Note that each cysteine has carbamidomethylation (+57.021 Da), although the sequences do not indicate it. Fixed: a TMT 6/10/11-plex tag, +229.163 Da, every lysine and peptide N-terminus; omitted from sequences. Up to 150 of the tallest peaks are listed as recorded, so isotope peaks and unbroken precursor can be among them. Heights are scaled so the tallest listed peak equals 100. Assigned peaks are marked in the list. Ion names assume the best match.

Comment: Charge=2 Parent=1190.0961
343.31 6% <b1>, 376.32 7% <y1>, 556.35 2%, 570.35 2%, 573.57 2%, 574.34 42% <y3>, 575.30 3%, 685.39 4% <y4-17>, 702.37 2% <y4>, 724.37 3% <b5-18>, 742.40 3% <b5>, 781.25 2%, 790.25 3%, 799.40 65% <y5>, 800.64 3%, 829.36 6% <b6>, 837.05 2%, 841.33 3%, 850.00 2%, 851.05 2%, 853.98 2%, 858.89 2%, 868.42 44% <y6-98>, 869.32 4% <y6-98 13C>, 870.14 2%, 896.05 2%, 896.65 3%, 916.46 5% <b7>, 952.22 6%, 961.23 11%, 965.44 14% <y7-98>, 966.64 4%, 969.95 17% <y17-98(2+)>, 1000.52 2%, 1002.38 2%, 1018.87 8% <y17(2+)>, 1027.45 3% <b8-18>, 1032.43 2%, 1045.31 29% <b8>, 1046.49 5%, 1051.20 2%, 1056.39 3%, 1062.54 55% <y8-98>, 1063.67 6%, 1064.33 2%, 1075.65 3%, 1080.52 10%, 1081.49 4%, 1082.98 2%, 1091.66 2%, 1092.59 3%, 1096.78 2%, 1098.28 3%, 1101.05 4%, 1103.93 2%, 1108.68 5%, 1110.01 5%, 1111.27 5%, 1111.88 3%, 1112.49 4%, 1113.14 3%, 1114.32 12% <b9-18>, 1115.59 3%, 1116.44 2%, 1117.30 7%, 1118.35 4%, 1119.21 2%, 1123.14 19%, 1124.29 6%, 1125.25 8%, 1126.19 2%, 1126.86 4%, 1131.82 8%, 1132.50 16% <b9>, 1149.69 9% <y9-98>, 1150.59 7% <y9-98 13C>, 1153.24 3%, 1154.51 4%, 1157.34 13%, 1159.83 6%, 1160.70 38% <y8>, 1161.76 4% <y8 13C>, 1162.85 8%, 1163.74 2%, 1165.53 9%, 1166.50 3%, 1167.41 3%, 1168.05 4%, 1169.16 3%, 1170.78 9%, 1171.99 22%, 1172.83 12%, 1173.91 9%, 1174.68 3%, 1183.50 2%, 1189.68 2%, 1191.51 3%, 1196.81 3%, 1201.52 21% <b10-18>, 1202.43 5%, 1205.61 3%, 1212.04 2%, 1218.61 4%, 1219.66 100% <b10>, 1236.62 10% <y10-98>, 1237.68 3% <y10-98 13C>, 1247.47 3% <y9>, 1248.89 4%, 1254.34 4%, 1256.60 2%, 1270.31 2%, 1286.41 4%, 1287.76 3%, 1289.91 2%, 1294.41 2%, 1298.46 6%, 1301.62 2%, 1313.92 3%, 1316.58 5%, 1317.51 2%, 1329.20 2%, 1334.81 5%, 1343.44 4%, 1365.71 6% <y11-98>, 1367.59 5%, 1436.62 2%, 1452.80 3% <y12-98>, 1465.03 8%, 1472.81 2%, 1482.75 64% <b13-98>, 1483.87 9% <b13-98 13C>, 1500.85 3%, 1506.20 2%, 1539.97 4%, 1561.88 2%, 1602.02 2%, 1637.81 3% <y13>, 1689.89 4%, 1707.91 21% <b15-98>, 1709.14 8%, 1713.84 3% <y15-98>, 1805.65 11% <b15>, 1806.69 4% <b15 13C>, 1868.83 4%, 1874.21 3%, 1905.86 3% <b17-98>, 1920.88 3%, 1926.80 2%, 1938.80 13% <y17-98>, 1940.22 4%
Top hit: LPQSSSSESSPPS(+79.97)PQPTK (confidence 99%)
Elemental formula: C93[13C]8H166N23[15N]2O38P
Precursor mass error: +0.2 ppm
Bond coverage: 11 of 17
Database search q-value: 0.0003
Species: Homo sapiens
Order taken from the database: P2-S5, P11-S13, P16-T17

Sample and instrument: The analysed material came from Homo sapiens. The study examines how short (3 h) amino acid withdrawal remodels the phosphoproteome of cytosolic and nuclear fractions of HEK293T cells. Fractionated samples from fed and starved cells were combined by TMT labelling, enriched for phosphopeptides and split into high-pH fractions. The sample: strain: HEK293T; material: cells; extract: phosphopeptide enrichment (Fe-NTA); fraction: 5. Proteins were cut into peptides with trypsin. How were the spectra acquired? On Orbitrap Fusion Lumos, using CID. Low-resolution MS/MS; allow 0.5 m/z on fragment masses.